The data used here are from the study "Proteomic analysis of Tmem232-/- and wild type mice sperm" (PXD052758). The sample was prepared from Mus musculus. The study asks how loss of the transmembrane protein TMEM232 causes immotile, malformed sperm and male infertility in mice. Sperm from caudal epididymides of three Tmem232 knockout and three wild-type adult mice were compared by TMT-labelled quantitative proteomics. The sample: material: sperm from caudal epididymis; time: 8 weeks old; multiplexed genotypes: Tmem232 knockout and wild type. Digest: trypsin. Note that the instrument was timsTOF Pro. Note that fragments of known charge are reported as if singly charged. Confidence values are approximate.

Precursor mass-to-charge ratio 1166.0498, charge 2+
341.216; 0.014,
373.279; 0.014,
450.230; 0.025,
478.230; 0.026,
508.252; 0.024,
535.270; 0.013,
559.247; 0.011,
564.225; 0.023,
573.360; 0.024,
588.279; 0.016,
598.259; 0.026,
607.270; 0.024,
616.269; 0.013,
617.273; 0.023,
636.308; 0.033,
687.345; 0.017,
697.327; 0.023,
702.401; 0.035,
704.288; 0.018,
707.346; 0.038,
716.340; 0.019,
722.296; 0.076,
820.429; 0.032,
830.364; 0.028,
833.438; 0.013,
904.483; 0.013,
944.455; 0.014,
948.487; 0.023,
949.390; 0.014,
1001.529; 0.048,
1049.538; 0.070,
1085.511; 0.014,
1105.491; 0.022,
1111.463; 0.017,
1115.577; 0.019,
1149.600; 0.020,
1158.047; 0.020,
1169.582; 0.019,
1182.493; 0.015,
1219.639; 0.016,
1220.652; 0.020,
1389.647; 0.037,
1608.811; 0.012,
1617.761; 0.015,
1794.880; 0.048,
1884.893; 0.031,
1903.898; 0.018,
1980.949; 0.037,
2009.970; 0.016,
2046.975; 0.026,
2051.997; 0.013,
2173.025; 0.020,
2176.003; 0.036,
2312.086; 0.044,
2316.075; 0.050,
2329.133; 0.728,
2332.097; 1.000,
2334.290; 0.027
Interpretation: ASYGVEDPEYAVTQLAQTTMR at M+1, fairly high
Modifications: none; Theoretical neutral mass: 2329.0896 Da; Cleavages seen: 11 of 20; Source protein: Stomatin-like protein 2, mitochondrial (Stoml2, Q99JB2); Protein positions: 115-135; Observed mass: 2330.085 Da (M+1 peak); Order not fixed by the main ion series: A1-V5, P8-Y10, T18-R21
What each peak is:
  450.230 a5
  478.230 b5
  508.252 y4
  607.270 b6
  636.308 y5
  704.288 b7-H2O
  707.346 y6
  722.296 b7
  820.429 y7
  948.487 y8
  1049.538 y9
  1111.463 b10
  1182.493 b11
  1219.639 y11
  1220.652 y11 isotope
  1608.811 y14